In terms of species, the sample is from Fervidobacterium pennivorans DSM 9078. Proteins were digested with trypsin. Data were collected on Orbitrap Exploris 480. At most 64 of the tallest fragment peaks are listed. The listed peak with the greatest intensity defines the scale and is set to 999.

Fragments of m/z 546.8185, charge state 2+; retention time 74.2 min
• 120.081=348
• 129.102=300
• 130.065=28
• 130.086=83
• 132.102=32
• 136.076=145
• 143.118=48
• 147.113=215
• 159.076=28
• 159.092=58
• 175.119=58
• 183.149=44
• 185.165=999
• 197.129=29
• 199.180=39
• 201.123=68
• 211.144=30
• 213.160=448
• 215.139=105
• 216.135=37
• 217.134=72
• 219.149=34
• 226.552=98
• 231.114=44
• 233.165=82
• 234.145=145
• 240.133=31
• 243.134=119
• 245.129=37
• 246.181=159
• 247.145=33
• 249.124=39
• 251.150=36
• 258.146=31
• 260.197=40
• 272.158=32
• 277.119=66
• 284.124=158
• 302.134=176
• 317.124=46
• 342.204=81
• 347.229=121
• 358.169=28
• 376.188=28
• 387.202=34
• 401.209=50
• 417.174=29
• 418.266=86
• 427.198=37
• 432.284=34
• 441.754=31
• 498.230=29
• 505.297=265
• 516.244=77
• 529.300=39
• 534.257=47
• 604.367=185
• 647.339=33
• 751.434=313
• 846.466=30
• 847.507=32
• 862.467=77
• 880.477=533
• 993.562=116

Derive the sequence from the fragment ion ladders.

The precursor is at m/z 546.8185, its charge is 2+, and its neutral mass is 1091.622 Da.

y-ion series, C-terminus onward, starting at 19.018 (water plus a proton):
y1 147.113: +128.095 = K
y2 234.145: +87.032 = S
y3 347.229: +113.084 = L/I
y4 418.266: +71.037 = A
y5 505.297: +87.031 = S
y6 604.367: +99.070 = V
y7 751.434: +147.067 = F
y8 880.477: +129.043 = E
y9 993.562: +113.085 = L/I
Mass difference, last y ion to MH+: 99.07 = V

The b series is read from the N-terminus and starts from a proton (1.007):
b2 213.160: +212.153 = a gap (could be L/I + V, in either order)
b3 342.204: +129.044 = E

The peptide comes out as VLEFVSALSK, calculated mass 1091.623 Da. The ladders do not distinguish L from I.

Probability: 0.99
Assigned peaks: 185.165 a2; 880.477 y8; 213.160 b2; 120.081 immonium F; 751.434 y7; 129.102 y1-H2O; 505.297 y5; 147.113 y1; 604.367 y6; 234.145 y2; 347.229 y3; 243.134 internal-LE; 993.562 y9; 215.139 internal-LE-CO; 418.266 y4; 130.086 y1-NH3; 342.204 b3; 862.467 y8-H2O; 201.123 internal-LS; 277.119 internal-EF; 249.124 internal-EF-CO; 216.135 y2-H2O; 219.149 internal-FV-CO; 247.145 internal-FV; 240.133 internal-VSA-H2O; 258.146 internal-VSA; 159.076 internal-SA; 376.188 internal-EFV